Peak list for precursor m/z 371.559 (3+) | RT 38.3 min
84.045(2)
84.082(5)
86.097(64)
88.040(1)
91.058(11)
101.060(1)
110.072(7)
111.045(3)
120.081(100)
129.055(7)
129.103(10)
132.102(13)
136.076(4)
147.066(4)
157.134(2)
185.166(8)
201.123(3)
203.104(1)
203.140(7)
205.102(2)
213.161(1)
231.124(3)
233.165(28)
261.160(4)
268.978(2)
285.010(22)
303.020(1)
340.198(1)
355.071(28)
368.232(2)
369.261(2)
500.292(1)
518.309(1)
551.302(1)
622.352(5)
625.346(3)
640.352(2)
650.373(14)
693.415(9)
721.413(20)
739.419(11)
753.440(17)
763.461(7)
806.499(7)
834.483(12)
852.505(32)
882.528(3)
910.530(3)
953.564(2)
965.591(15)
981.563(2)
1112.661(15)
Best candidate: FIVKREHAL (confidence 0.99)
Modified residues: none | Monoisotopic mass: 1111.6502 Da | Backbone bonds with an ion: 7 of 8 | Observed mass: 1111.655 Da | Order taken from the database: R5-E6
Assignments:
imm F	120.081
imm L/I	86.097
y7	852.505
a2	233.165
y6	753.440
p	1112.661
y8	965.591
y1	132.102
IV-CO internal	185.166
imm H	110.072
y2	203.140
imm K-NH3	84.082
b2	261.160
y5	625.346
b7	910.530
a7	882.528
b8	981.563
a8	953.564
imm E-H2O	84.045
IV internal	213.161
y3	340.198

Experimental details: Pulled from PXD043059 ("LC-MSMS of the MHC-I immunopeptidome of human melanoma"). Organism: Homo sapiens. Conditions of this sample: extract: MHC class I immunoprecipitated peptides. Measurement was carried out with no protease digestion. Instrument used: orbitrap.